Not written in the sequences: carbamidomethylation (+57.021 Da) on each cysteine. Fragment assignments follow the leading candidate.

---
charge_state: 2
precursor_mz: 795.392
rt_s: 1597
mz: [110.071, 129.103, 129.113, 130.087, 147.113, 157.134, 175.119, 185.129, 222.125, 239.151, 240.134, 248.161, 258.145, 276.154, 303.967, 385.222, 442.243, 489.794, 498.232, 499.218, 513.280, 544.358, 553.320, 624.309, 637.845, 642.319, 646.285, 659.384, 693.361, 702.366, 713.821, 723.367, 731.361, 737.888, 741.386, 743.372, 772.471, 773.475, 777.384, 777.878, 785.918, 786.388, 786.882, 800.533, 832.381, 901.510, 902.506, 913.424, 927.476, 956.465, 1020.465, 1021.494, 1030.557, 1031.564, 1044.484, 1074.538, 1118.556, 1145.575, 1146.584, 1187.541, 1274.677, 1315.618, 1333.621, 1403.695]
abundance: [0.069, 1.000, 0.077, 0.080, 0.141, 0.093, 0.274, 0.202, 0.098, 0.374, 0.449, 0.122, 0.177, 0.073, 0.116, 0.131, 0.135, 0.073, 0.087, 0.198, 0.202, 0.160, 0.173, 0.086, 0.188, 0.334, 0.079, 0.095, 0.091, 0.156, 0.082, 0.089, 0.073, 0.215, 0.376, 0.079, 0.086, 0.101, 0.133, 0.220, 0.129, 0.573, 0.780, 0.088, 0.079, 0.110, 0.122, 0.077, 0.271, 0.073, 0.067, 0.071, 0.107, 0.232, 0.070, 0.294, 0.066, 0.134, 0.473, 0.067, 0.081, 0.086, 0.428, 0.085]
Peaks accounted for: 110.071 [imm. H], 129.103 [y1-H2O], 130.087 [y1-NH3], 147.113 [y1], 239.151 [b2-H2O], 240.134 [b2-NH3], 248.161 [y2], 385.222 [y3], 442.243 [y4], 498.232 [b5-H2O], 499.218 [b5-NH3], 513.280 [y5], 624.309 [y6-H2O], 642.319 [y6], 646.285 [b6-NH3], 713.821 [b13-NH3 2+], 731.361 [y13 2+], 741.386 [y7], 786.388 [p-H2O 2+], 786.882 [p-NH3 2+], 927.476 [y8], 1074.538 [y9], 1187.541 [b11-H2O], 1315.618 [y12-H2O], 1333.621 [y12]
Peptide candidates:
* QKGSDFWVEAGHTK 99%
Calculated mass: 1588.7634 Da; Intensity explained: 56%; Backbone bonds with an ion: 11 of 13; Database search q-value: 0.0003; Source protein: Titin (Ttn, A2ASS6); Organism: Mus musculus
Probable co-eluting peptide: IAEKDEEIDQLKR [z=2] - 175.119 [y1], 185.129 [b2], 544.358 [y4], 659.384 [y5], 772.471 [y6], 901.510 [y7], 1030.557 [y8], 1145.575 [y9]

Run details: The specimen is from Mus musculus. The proteins underwent trypsin digestion. MS2 spectra: HCD, acquired on Q Exactive HF.